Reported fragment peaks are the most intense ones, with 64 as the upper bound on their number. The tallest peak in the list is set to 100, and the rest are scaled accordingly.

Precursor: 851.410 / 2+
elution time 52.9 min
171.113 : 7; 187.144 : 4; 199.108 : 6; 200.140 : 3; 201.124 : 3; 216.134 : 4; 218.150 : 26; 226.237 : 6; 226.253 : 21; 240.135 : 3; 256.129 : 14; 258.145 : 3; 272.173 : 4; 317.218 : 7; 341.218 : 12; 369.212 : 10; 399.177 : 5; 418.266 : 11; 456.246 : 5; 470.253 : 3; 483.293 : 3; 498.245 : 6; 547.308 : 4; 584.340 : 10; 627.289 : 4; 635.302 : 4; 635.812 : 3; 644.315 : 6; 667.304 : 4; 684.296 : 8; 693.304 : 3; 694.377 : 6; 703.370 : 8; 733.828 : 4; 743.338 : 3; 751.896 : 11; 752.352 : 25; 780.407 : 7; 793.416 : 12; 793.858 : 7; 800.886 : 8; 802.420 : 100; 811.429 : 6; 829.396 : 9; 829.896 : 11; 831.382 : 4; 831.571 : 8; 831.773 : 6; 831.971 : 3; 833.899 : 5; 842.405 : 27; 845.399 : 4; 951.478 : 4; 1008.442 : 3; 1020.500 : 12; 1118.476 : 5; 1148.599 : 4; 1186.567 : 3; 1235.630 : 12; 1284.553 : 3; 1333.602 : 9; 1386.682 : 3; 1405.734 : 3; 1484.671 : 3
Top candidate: TPGISKS(ph)QEFETVAK
Certainty: 99%
Lower-ranked matches: none found
Formula: C71H117N18O28P
Matched intensity: 74%
Stretches of unproven order: Q8-E9, A14-K15
Peak annotations:
mz,ion
171.113,a(2)
199.108,b(2)
200.140,y(2)-H2O
201.124,y(2)-NH3
216.134,internal SK
218.150,y(2)
240.135,internal GIS-H2O
256.129,b(3)
258.145,internal GIS
317.218,y(3)
341.218,a(4)
369.212,b(4)
418.266,y(4)
456.246,b(5)
483.293,internal PGISK
547.308,y(5)
584.340,b(6)
644.315,b(12)-H3PO4^2+
667.304,y(11)^2+
684.296,b(12)-H2O^2+
693.304,b(12)^2+
694.377,y(6)
703.370,y(13)-H3PO4^2+
733.828,b(13)-H2O^2+
751.896,y(14)-H3PO4^2+
752.352,y(13)^2+
800.886,y(14)^2+
802.420,parent-H3PO4^2+
842.405,parent-H2O^2+
951.478,y(8)
1008.442,b(9)
1020.500,y(9)-H3PO4
1118.476,y(9)
1148.599,y(10)-H3PO4
1186.567,b(11)-H3PO4
1235.630,y(11)-H3PO4
1284.553,b(11)
1333.602,y(11)
1386.682,b(13)-H3PO4
1405.734,y(13)-H3PO4
1484.671,b(13)

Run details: The sample material stems from Arabidopsis thaliana. The sample: strain: Col-0; genotype: wild type; material: root; treatment: abscisic acid (ABA); dose: 50 µM; time: 0 min; extract: phosphopeptide enrichment (HAMMOC). Protein cleavage by trypsin. Instrument: Q Exactive, HCD.